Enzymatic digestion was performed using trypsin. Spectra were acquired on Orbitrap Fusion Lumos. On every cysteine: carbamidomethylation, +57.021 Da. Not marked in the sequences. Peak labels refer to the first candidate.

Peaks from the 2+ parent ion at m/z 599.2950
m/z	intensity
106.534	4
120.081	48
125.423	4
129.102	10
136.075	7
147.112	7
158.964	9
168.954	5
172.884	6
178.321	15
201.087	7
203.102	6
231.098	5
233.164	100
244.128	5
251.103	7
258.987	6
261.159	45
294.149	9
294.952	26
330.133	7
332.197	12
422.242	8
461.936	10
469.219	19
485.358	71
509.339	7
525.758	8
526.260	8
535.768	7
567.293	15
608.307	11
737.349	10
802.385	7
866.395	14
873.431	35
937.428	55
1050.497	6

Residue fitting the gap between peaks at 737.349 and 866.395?
The separation is 129.046, consistent with glutamate (E) at residue mass 129.043.

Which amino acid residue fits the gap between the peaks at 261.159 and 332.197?
The difference is 71.038, which corresponds to alanine (A), residue mass 71.037.

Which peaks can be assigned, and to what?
[(147.112, "y1"), (294.149, "y2"), (422.242, "y3"), (608.307, "y5"), (737.349, "y6"), (866.395, "y7"), (937.428, "y8"), (469.219, "y8(2+)"), (525.758, "y9(2+)"), (261.159, "b2"), (332.197, "b3"), (129.102, "y1-H2O"), (873.431, "y8-CH4SO"), (233.164, "a2"), (567.293, "p-CH4SO(2+)"), (201.087, "internal AE"), (244.128, "internal DK"), (120.081, "imm F"), (526.260, "y9(2+) 13C")]

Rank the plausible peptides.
{"FLAEEADKM[+15.9949]K": "99%"}